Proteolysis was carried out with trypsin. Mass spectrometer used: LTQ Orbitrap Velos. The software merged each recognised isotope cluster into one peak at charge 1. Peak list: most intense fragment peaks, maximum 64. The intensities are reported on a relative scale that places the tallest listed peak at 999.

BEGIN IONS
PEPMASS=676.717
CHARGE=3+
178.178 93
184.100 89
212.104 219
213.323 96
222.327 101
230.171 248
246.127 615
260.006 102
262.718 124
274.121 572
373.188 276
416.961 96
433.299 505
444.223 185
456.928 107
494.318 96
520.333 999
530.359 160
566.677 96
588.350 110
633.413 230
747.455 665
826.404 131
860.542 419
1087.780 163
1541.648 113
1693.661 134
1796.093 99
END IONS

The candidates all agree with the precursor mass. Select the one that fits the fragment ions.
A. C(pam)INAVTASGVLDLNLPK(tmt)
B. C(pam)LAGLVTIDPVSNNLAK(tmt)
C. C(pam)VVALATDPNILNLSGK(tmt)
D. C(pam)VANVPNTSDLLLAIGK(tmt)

C fits best.

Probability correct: 99%
Annotated peaks:
- 212.104: internal PN
- 230.171: tag ion
- 246.127: a2
- 274.121: b2
- 373.188: b3
- 433.299: y2
- 444.223: b4
- 520.333: y3
- 633.413: y4
- 747.455: y5
- 826.404: b8-H2O
- 860.542: y6